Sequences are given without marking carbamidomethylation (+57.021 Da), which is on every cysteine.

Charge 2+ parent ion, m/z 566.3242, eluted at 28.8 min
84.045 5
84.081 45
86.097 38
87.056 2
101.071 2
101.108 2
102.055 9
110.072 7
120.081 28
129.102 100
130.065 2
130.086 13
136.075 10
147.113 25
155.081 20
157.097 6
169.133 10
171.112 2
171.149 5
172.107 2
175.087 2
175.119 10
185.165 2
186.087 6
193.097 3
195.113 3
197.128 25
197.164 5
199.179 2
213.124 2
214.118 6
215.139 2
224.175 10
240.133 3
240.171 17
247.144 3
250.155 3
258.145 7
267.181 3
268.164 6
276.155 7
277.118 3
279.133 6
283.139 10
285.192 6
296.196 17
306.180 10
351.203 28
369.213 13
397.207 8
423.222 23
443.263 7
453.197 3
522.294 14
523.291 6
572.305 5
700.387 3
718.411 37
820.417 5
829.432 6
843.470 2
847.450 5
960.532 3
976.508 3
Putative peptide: [Carbamyl]-KLEPVVFEK
ID confidence: almost certain, 99%
Runners-up: n/a
Modified residues: carbamylation on the N-terminus; Formula: C53H86N12O15; Theoretical neutral mass: 1130.6336 Da; Mass error: +0.3 ppm; From protein: Stromal membrane-associated protein 2 (SMAP2, Q8WU79); Location: 152-160; Species: Homo sapiens
Annotation: 129.10 = y1-H2O | 84.08 = immonium K-NH3 | 86.10 = immonium L/I | 718.41 = y6 | 120.08 = immonium F | 147.11 = y1 | 423.22 = y3 | 296.20 = internal-PVV | 522.29 = y4 | 130.09 = y1-NH3 | 102.06 = immonium E | 397.21 = b3-NH3 | 258.15 = y2-H2O | 276.16 = y2 | 443.26 = internal-PVVF | 285.19 = b2 | 268.16 = b2-NH3 | 829.43 = y7-H2O | 847.45 = y7 | 572.31 = internal-PVVFE | 84.05 = immonium E-H2O | 267.18 = b2-H2O | 247.14 = b4-H2O(2+) | 960.53 = y8 | 172.11 = b1 | 101.11 = immonium K

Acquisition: Source organism: Homo sapiens. The sample: material: lung tissue; clinical group: lung squamous cell carcinoma tumor; method: label-free LC-MS/MS, Q Exactive, basic reversed-phase fractionation; fraction: bRPLC fraction 09. Digestion protease: trypsin. Ions fragmented via HCD.